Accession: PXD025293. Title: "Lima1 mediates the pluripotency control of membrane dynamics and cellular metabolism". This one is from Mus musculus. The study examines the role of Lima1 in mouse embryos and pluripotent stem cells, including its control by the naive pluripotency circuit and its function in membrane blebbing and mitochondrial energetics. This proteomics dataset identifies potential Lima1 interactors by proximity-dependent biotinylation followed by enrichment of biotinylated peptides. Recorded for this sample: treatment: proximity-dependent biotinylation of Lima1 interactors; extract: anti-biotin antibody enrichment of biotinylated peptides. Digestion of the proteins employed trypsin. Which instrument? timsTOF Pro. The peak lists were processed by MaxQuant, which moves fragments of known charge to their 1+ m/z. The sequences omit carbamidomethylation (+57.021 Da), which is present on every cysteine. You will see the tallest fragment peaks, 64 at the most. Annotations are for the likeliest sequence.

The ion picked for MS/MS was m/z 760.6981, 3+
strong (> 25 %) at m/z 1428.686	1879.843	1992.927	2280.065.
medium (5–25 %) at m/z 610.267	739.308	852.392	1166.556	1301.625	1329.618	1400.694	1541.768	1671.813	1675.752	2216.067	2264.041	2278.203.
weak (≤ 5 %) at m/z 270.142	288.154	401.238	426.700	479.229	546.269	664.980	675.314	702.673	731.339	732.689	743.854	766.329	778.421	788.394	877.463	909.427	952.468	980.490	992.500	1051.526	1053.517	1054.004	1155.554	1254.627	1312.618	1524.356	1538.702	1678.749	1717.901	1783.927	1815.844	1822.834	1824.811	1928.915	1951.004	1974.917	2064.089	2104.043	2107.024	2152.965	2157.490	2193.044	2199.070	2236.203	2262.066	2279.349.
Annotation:
y4	479.23
y5 +M	610.27
y6 +E	739.31
y7 +L	852.39
y7 2+	426.70
y13	1538.70
y14 +H	1675.75
y15 +F	1822.83
y16 +G	1879.84
y17 +L	1992.93
y17 3+	664.98
y18 2+ +L	1053.52
y18 3+	702.67
y19 +S	2193.04
b3 +SSL	288.15
b4 +L	401.24
b9	980.49
b10 +A	1051.53
b11 +D	1166.56
b12 +Y	1329.62
b13 +V	1428.69
b14 +L	1541.77
y5-CH4SO	546.27
y6-CH4SO	675.31
y7-CH4SO	788.39
y16-CH4SO	1815.84
y17-CH4SO	1928.92
y17-H2O	1974.92
b3-H2O	270.14
a12	1301.63
a13	1400.69
parent	2280.07
ID: SSLLGFHTHADYVLEMNM(ox)AK (moderate, 70%); or SSLLGFHTHADYVLEM(ox)NMAK (very weak, 30%)
Protein: Thimet oligopeptidase (Thop1, Q8C1A5); Location: 267-286; Protein's organism: Mus musculus; Precursor neutral mass: 2279.072 Da